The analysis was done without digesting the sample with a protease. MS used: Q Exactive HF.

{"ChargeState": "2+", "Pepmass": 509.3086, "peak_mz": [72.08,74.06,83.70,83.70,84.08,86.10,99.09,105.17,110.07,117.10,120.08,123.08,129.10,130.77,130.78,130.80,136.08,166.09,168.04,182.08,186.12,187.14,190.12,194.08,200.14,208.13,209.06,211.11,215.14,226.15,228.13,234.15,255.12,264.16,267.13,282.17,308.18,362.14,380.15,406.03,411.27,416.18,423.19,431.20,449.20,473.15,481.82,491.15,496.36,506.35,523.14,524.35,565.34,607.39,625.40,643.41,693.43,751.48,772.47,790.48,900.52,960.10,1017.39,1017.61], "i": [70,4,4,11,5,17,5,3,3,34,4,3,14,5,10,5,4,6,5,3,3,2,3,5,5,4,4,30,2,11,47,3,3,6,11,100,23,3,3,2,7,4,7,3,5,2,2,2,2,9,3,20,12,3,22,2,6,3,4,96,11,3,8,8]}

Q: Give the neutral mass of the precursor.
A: Multiplying (m/z − 1.00728) by 2 gives a neutral mass of 1016.603 Da.

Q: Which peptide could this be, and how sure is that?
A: VQPKGKITF
Match confidence: 99%
Runners-up: -

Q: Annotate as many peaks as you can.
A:
ion	m/z
y1	166.09
y2	267.13
y5	565.34
y6	693.43
y7	790.48
b2	228.13
b7	751.48
y7-H2O	772.47
b2-NH3	211.11
a2	200.14
precursor	1017.61
int KG	186.12
int IT-CO	187.14
int IT	215.14
int PK	226.15
int PKGK	411.27
int PKGKI	524.35
int PKGKIT	625.40
immonium V	72.08
immonium T	74.06
immonium K-NH3	84.08
immonium L/I	86.10
immonium F	120.08

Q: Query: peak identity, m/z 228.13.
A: For m/z 228.13, the assignment is b2: the first 2 residues (VQ), charge 1+.

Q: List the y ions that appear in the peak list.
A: y1, y2, y5, y6 and y7.